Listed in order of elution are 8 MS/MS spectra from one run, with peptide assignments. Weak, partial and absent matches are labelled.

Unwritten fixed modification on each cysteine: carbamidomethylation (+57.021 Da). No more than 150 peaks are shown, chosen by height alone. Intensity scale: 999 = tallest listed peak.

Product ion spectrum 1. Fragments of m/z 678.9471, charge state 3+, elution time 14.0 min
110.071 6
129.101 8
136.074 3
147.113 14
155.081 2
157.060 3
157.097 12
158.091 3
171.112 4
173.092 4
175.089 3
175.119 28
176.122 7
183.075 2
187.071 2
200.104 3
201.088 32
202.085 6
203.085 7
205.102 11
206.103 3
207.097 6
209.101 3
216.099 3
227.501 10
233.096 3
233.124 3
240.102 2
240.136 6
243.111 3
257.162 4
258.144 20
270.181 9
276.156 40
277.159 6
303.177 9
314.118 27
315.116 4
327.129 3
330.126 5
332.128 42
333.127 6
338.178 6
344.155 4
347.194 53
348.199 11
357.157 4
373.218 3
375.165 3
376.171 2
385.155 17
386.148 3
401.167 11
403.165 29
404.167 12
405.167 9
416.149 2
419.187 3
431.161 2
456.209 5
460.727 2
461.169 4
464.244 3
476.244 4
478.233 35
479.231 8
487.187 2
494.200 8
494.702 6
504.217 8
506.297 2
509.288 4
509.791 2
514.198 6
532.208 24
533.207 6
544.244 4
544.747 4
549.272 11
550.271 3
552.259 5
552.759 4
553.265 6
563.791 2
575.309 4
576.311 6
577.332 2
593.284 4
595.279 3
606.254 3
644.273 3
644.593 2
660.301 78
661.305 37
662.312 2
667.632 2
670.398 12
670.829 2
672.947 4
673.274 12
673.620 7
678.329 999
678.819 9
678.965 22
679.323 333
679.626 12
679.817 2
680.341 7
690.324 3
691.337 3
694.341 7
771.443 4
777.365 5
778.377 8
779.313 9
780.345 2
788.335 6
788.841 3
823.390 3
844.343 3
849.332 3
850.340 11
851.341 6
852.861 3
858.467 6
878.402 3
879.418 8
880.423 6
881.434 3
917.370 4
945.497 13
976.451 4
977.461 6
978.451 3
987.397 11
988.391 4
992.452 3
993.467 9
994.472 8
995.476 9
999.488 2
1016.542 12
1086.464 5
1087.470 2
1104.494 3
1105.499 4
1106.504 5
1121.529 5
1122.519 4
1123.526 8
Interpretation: SNEESSEEKGPEVQEYR plus a calcium ion in place of two protons (+37.947 Da), site not determined
Probability correct: 40%
Not ruled out: anything else, 60%
Peak labels: 136.074 imm. Y, 158.091 y1-NH3, 175.119 y1, 176.122 y1 13C, 202.085 b2, 338.178 y2, 460.727 y7 2+, 595.279 y4, 672.947 prec-H2O 3+, 673.274 prec-NH3 3+, 694.341 y5, 779.313 y13-H2O 2+, 788.335 y13 2+, 788.841 y13 2+ 13C, 823.390 y6, 844.343 y14-NH3 2+, 849.332 b15 2+, 852.861 y14 2+, 917.370 y15 2+, 977.461 y8

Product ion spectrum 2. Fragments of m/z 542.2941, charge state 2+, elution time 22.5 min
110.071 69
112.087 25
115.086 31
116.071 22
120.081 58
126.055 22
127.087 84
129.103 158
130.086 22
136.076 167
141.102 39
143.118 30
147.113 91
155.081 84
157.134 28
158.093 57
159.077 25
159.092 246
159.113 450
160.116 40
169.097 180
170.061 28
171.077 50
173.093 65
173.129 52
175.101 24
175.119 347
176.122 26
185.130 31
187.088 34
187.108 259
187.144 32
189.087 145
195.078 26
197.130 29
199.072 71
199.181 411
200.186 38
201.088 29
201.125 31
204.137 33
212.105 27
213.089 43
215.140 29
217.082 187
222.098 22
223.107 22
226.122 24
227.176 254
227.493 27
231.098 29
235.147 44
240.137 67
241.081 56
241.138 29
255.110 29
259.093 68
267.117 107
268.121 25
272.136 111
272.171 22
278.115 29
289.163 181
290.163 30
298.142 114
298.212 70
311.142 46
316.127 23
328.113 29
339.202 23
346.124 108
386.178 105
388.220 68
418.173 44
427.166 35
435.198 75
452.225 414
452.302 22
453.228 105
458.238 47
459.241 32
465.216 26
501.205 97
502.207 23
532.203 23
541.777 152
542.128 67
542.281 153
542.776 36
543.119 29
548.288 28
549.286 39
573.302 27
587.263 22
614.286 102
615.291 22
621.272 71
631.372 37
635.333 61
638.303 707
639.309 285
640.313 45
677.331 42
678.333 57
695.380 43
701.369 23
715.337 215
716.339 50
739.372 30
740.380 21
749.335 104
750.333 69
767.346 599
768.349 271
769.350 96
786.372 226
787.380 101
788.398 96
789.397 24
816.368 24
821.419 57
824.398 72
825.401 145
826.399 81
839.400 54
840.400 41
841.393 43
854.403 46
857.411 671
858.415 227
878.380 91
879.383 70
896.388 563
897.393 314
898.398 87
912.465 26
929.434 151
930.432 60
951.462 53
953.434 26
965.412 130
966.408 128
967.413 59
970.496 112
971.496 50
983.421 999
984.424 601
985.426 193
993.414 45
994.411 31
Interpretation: ILAATIDN(-nh3)NR
Probability correct: 35%
Not ruled out: ILAATIDNN(-nh3)R, 35%; anything else, 30%
The doubt is over which residue is modified.
Peak labels for the first candidate: 112.087 imm. R-NH3, 158.093 y1-NH3, 175.119 y1, 176.122 y1 13C, 199.181 a2, 200.186 a2 13C, 227.176 b2, 272.136 y2-NH3, 289.163 y2, 298.212 b3, 386.178 y3, 501.205 y4, 502.207 y4 13C, 614.286 y5, 615.291 y5 13C, 715.337 y6, 716.339 y6 13C, 786.372 y7, 787.380 y7 13C, 839.400 y8-H2O, 840.400 y8-H2O 13C, 857.411 y8, 858.415 y8 13C, 970.496 y9, 971.496 y9 13C

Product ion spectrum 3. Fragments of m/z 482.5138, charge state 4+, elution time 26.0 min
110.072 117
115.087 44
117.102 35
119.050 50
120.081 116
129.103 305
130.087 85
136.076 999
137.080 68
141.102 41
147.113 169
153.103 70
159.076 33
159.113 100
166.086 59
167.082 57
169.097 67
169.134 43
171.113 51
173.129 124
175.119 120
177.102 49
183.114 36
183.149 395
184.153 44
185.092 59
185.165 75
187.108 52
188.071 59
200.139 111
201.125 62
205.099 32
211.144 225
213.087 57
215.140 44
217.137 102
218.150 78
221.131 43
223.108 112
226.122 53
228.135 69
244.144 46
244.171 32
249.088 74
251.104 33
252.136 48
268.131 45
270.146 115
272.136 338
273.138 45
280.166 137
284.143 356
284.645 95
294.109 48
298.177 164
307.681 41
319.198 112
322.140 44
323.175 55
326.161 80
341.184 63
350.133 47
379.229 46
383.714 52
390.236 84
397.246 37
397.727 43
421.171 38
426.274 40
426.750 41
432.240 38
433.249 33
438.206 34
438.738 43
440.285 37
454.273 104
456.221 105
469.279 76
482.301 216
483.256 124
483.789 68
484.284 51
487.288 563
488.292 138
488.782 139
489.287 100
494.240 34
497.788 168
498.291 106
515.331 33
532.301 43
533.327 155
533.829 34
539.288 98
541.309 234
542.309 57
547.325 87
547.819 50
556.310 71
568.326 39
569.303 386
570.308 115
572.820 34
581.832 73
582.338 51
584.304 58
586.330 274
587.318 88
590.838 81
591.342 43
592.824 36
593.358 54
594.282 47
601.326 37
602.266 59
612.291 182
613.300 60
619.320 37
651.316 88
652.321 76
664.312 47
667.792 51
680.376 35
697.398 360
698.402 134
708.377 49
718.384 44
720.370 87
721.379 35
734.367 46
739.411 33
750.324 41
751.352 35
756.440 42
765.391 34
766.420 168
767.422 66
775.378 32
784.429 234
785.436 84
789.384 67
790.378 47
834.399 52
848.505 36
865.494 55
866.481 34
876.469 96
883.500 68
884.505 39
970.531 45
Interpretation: RDPSLKPLSVSYN(-nh3)PATAK
Probability correct: 75%
Not ruled out: anything else, 25%
Peak labels: 129.103 y1-H2O, 130.087 y1-NH3, 136.076 imm. Y, 137.080 imm. Y 13C, 141.102 internal-PA-CO, 147.113 y1, 167.082 internal-PS-H2O, 169.097 internal-PA, 183.149 internal-PL-CO, 184.153 internal-PL-CO 13C, 185.092 internal-PS, 187.108 y4-NH3 2+, 200.139 y2-H2O, 201.125 y2-NH3, 211.144 internal-PL, 213.087 internal-DP, 218.150 y2, 223.108 internal-SY-CO, 244.144 y5 2+, 251.104 internal-SY, 252.136 internal-PAT-H2O, 270.146 internal-PAT, 272.136 b2, 273.138 b2 13C, 280.166 internal-PSL-H2O, 284.143 y6-NH3 2+, 284.645 y6-NH3 2+ 13C, 298.177 internal-PSL, 319.198 y3, 341.184 internal-PATA, 390.236 y4, 397.246 internal-PLSV, 397.727 b7 2+, 426.274 internal-PSLK, 438.206 b4-H2O, 454.273 b8 2+, 456.221 b4, 469.279 y5-H2O, 487.288 y5, 488.292 y5 13C, 488.782 b9-H2O 2+, 489.287 b9-H2O 2+ 13C, 497.788 b9 2+, 498.291 b9 2+ 13C, 541.309 a5, 542.309 a5 13C, 547.325 b10 2+, 569.303 b5, 570.308 b5 13C, 581.832 b11-H2O 2+, 582.338 b11-H2O 2+ 13C, 584.304 y6, 590.838 b11 2+, 591.342 b11 2+ 13C, 680.376 b6-NH3, 697.398 b6, 698.402 b6 13C, 834.399 y8

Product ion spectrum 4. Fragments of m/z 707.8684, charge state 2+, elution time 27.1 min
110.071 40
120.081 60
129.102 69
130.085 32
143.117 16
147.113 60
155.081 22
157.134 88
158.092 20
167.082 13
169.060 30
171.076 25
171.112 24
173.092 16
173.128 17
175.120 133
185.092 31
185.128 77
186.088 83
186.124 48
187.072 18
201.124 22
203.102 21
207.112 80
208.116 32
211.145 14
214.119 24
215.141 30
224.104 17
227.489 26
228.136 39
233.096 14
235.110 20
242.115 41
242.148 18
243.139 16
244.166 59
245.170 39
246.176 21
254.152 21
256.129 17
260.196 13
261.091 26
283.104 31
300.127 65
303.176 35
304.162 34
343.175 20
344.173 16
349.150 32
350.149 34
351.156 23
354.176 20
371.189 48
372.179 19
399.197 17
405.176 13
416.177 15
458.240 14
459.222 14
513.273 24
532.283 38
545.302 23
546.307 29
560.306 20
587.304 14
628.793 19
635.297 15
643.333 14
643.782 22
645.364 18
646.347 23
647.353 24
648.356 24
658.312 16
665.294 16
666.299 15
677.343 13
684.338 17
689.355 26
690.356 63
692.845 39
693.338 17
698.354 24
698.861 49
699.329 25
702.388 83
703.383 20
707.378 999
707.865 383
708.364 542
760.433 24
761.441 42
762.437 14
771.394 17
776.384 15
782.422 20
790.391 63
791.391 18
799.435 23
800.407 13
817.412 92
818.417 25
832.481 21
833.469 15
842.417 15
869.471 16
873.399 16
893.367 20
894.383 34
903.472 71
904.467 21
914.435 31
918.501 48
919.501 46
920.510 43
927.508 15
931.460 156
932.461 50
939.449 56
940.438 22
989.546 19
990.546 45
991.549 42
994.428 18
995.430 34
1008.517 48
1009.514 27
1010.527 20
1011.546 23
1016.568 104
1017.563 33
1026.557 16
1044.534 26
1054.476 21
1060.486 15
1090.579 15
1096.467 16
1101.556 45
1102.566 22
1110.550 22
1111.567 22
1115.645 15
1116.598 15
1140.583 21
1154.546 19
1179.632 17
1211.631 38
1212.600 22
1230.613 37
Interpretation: ALEGINN(deam)GITQAGR
Probability correct: 99%
Not ruled out: none found
Peak labels: 157.134 a2, 158.092 y1-NH3, 175.120 y1, 185.128 b2, 303.176 y3, 371.189 b4, 532.283 y5, 645.364 y6, 698.861 prec-H2O 2+, 702.388 y7, 707.865 prec 2+, 708.364 prec 2+ 13C, 817.412 y8, 818.417 y8 13C, 914.435 y9-NH3, 931.460 y9, 932.461 y9 13C, 1044.534 y10, 1101.556 y11, 1102.566 y11 13C, 1212.600 y12-H2O, 1230.613 y12

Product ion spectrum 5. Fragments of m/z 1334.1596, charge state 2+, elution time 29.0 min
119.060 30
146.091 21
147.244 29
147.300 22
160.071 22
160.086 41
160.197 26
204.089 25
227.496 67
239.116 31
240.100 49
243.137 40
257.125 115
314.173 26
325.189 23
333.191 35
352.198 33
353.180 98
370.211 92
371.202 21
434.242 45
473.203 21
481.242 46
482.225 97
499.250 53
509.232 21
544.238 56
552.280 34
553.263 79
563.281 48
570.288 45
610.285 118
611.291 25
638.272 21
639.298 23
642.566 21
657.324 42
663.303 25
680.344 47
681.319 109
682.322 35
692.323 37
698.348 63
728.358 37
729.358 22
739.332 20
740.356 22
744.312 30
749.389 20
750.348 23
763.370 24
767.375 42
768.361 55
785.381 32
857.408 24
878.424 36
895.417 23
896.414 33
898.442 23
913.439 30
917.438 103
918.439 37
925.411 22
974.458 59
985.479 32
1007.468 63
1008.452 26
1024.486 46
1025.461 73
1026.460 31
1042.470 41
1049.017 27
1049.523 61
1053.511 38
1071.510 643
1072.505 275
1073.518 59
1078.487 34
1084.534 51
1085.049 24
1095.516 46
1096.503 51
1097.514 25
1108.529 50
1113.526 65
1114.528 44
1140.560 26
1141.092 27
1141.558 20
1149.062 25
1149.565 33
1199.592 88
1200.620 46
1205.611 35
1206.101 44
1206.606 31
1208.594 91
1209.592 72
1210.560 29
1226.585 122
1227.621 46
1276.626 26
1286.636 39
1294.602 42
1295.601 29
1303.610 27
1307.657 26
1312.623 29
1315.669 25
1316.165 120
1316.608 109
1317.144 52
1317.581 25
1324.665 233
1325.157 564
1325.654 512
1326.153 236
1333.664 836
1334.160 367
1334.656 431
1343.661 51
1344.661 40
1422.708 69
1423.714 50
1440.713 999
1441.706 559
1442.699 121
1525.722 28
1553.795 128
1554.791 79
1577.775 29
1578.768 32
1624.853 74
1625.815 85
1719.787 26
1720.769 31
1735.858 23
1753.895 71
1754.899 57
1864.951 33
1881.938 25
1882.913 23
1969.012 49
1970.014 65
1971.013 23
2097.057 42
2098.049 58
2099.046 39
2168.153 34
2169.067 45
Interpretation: QQLEAGASQEALPGSKPGPGAEETWK with an M+1 precursor
Probability correct: 99%
Not ruled out: none found
Peak labels: 239.116 b2-H2O, 240.100 b2-NH3, 243.137 internal-LE, 257.125 b2, 314.173 internal-LEA, 333.191 y2, 352.198 b3-H2O, 353.180 b3-NH3, 370.211 b3, 434.242 y3, 481.242 b4-H2O, 482.225 b4-NH3, 499.250 b4, 552.280 b5-H2O, 553.263 b5-NH3, 563.281 y4, 570.288 b5, 610.285 b6-NH3, 611.291 b6-NH3 13C, 680.344 b7-H2O, 681.319 b7-NH3, 682.322 b7-NH3 13C, 692.323 y5, 698.348 b7, 763.370 y6, 767.375 b8-H2O, 768.361 b8-NH3, 785.381 b8, 895.417 b9-H2O, 896.414 b9-NH3, 913.439 b9, 917.438 y8, 918.439 y8 13C, 974.458 y9, 1024.486 b10-H2O, 1025.461 b10-NH3, 1026.460 b10-NH3 13C, 1042.470 b10, 1049.017 y21 2+, 1049.523 y21 2+ 13C, 1053.511 y10-H2O, 1071.510 y10, 1072.505 y10 13C, 1073.518 y10 13C2, 1084.534 y22 2+, 1095.516 b11-H2O, 1096.503 b11-NH3, 1097.514 b11-NH3 13C, 1108.529 b23-NH3 2+, 1113.526 b11, 1114.528 b11 13C, 1140.560 y23-NH3 2+, 1149.062 y23 2+, 1149.565 y23 2+ 13C, 1199.592 y11, 1205.611 y24 2+, 1208.594 b12-H2O, 1209.592 b12-H2O 13C, 1226.585 b12, 1286.636 y12, 1324.665 prec-H2O 2+, 1325.157 prec-NH3 2+, 1325.654 prec-NH3 2+ 13C, 1326.153 prec-NH3 2+ 13C2, 1333.664 prec 2+, 1334.160 prec 2+ 13C, 1334.656 prec 2+ 13C2, 1343.661 y13, 1344.661 y13 13C, 1422.708 y14-H2O, 1423.714 y14-H2O 13C, 1440.713 y14, 1441.706 y14 13C, 1442.699 y14 13C2, 1553.795 y15, 1554.791 y15 13C, 1577.775 b16-H2O, 1578.768 b16-NH3, 1624.853 y16, 1735.858 y17-H2O, 1753.895 y17, 1754.899 y17 13C, 1881.938 y18, 2097.057 y21, 2098.049 y21 13C, 2099.046 y21 13C2

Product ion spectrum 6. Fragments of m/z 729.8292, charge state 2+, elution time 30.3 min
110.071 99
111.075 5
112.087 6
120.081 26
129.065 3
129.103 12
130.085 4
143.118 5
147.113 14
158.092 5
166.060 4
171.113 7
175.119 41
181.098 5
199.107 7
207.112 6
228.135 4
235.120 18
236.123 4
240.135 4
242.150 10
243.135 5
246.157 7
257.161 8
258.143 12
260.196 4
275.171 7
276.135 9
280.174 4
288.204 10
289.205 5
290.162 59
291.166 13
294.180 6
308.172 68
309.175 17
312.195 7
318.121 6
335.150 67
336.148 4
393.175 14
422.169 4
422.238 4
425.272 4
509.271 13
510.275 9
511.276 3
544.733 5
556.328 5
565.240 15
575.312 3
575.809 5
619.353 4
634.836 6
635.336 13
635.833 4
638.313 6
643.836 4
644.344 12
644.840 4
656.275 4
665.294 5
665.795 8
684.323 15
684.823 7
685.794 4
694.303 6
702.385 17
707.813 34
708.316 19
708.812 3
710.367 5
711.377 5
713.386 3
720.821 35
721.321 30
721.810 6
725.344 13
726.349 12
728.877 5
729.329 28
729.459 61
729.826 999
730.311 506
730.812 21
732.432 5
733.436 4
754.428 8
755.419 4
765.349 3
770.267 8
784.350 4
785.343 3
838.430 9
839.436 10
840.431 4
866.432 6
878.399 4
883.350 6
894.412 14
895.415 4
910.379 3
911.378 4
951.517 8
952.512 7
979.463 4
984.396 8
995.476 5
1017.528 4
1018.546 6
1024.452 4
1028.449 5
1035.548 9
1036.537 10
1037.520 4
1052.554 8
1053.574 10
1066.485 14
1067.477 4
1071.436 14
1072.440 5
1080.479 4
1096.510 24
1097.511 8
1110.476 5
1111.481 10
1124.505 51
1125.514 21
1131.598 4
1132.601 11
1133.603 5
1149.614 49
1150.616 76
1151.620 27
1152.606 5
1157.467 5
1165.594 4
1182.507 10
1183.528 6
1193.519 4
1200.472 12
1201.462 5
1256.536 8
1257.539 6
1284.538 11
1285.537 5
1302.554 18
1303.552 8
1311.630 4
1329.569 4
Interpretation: AGLESTLAETECR, carrying a sodium ion in place of a proton (+21.982 Da) at an undetermined site
Probability correct: 90%
Not ruled out: none found
Peak labels: 112.087 imm. R-NH3, 129.065 b2, 158.092 y1-NH3, 175.119 y1, 242.150 b3, 318.121 y2-NH3, 335.150 y2, 393.175 b4, 565.240 y4, 665.795 y11 2+, 685.794 y12-NH3 2+, 694.303 y12 2+, 720.821 prec-H2O 2+, 721.321 prec-H2O 2+ 13C, 729.826 prec 2+, 878.399 y7, 894.412 b9, 895.415 b9 13C, 979.463 y8, 995.476 b10, 1066.485 y9, 1096.510 a11, 1097.511 a11 13C, 1124.505 b11, 1125.514 b11 13C, 1200.472 y10-NH3, 1256.536 a12, 1257.539 a12 13C, 1284.538 b12, 1285.537 b12 13C

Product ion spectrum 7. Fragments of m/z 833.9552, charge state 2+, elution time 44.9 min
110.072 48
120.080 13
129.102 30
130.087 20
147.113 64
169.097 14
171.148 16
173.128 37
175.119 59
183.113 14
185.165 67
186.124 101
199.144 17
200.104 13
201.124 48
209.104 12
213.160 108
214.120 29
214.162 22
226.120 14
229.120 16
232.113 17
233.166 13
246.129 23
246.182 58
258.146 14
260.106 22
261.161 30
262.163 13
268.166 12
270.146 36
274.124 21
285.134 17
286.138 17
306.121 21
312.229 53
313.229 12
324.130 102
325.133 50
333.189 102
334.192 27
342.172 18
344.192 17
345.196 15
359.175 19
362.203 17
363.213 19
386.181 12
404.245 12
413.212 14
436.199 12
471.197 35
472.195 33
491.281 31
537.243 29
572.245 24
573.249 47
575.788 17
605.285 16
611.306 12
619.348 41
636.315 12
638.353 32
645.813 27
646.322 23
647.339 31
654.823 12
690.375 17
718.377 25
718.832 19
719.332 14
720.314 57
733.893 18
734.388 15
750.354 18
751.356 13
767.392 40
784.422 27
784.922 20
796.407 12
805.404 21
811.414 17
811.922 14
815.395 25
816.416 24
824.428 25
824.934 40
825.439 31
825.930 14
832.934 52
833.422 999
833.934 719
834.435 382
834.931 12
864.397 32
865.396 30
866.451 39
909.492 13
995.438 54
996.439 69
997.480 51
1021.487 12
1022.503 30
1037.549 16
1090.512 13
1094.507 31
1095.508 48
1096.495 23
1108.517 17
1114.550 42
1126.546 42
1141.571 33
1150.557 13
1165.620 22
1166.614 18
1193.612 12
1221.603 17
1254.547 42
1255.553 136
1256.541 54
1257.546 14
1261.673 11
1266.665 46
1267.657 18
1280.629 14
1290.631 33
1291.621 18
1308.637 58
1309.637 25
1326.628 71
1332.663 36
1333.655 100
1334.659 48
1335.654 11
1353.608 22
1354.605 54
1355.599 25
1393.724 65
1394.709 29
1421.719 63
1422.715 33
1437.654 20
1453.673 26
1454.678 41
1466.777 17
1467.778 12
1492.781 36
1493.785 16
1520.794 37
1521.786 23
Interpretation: VTSLTQQLEQASIVK and a sodium ion in place of a proton (+21.982 Da), position not fixed by the fragments
Probability correct: 90%
Not ruled out: none found
Peak labels: 129.102 y1-H2O, 130.087 y1-NH3, 147.113 y1, 173.128 a2, 183.113 b2-H2O, 201.124 b2, 246.182 y2, 270.146 b3-H2O, 690.375 y12 2+, 733.893 y13 2+, 784.422 y14 2+, 784.922 y14 2+ 13C, 796.407 y7, 824.934 prec-H2O 2+, 825.439 prec-H2O 2+ 13C, 909.492 y8, 1022.503 b9, 1037.549 y9, 1150.557 b10, 1165.620 y10, 1166.614 y10 13C, 1193.612 a11, 1221.603 b11, 1266.665 y11, 1267.657 y11 13C, 1290.631 b12-H2O, 1308.637 b12, 1309.637 b12 13C, 1393.724 a13, 1421.719 b13, 1422.715 b13 13C, 1466.777 y13, 1467.778 y13 13C, 1520.794 b14, 1521.786 b14 13C

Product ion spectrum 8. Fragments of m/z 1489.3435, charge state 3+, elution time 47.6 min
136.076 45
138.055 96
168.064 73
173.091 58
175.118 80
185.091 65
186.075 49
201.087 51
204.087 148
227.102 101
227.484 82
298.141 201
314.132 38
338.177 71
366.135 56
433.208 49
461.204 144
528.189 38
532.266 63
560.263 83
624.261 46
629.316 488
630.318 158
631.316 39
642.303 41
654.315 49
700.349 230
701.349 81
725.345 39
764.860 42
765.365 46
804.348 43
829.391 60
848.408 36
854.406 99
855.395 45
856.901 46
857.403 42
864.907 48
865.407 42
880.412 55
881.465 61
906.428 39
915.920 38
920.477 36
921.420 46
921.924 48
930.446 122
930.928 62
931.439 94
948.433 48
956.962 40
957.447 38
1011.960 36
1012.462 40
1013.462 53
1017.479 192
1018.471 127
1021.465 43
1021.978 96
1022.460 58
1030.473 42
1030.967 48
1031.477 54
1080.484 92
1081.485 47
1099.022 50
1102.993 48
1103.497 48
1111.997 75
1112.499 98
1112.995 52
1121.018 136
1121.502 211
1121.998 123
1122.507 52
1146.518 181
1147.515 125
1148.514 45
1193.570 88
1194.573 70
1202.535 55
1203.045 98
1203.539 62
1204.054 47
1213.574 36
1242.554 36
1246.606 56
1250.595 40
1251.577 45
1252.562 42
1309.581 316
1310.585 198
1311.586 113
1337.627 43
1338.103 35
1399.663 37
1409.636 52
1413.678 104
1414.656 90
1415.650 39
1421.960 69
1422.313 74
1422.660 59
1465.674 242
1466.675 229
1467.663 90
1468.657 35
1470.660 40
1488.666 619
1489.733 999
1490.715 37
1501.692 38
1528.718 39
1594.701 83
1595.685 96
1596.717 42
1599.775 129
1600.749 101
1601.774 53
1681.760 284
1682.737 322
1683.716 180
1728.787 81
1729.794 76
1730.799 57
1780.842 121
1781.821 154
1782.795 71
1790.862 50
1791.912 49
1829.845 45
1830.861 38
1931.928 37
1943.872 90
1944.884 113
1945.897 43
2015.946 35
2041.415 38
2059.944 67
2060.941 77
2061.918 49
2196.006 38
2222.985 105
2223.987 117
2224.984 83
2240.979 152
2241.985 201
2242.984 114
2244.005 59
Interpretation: AEPSPSREPELGYSVETTEYPEAYVSEGVYESTEAPGHYR with an M+3 precursor
Probability correct: 99%
Not ruled out: none found
Peak labels: 136.076 imm. Y, 173.091 a2, 175.118 y1, 185.091 internal-PS, 201.087 b2, 227.102 internal-EP, 298.141 b3, 314.132 internal-EPS, 338.177 y2, 461.204 internal-YPEA, 532.266 y4, 629.316 y5, 630.318 y5 13C, 631.316 y5 13C2, 654.315 internal-PSPSRE, 700.349 y6, 701.349 y6 13C, 725.345 b7, 829.391 y7, 854.406 b8, 864.907 b16 2+, 865.407 b16 2+ 13C, 906.428 b17-H2O 2+, 930.446 y8, 956.962 b18-H2O 2+, 957.447 b18-NH3 2+, 1017.479 y9, 1021.465 b19-H2O 2+, 1021.978 b19-NH3 2+, 1030.473 b19 2+, 1030.967 b19 2+ 13C, 1031.477 b19 2+ 13C2, 1080.484 b10, 1081.485 b10 13C, 1102.993 b20-H2O 2+, 1103.497 b20-H2O 2+ 13C, 1111.997 b20 2+, 1112.499 b20 2+ 13C, 1112.995 b20 2+ 13C2, 1121.018 y20 2+, 1146.518 y10, 1147.515 y10 13C, 1148.514 y10 13C2, 1193.570 b11, 1194.573 b11 13C, 1202.535 y21 2+, 1203.045 y21 2+ 13C, 1203.539 y21 2+ 13C2, 1250.595 b12, 1251.577 b23-H2O 2+, 1309.581 y11, 1310.585 y11 13C, 1311.586 y11 13C2, 1413.678 b13, 1465.674 y13, 1466.675 y13 13C, 1594.701 y14, 1599.775 b15, 1681.760 y15, 1683.716 y30-NH3 2+, 1728.787 b16, 1729.794 b16 13C, 1730.799 b16 13C2, 1780.842 y16, 1829.845 b17, 1830.861 b17 13C, 1943.872 y17, 1944.884 y17 13C, 1945.897 y17 13C2, 2059.944 b19, 2060.941 b19 13C, 2222.985 b20, 2223.987 b20 13C, 2224.984 b20 13C2, 2240.979 y20, 2241.985 y20 13C, 2242.984 y20 13C2, 2244.005 y20 13C3

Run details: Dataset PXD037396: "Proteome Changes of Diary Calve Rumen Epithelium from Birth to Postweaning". Source species: Bos taurus. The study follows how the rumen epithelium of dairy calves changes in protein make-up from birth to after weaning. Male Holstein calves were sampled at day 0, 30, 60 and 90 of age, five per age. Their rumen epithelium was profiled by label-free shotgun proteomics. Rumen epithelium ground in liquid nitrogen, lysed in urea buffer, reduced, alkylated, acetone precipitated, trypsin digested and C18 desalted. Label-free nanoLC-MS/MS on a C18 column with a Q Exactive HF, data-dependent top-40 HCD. Conditions of this sample: strain: Holstein; material: rumen epithelium. Proteins were cut into peptides with trypsin. Fragmentation: HCD; instrument: Q Exactive HF.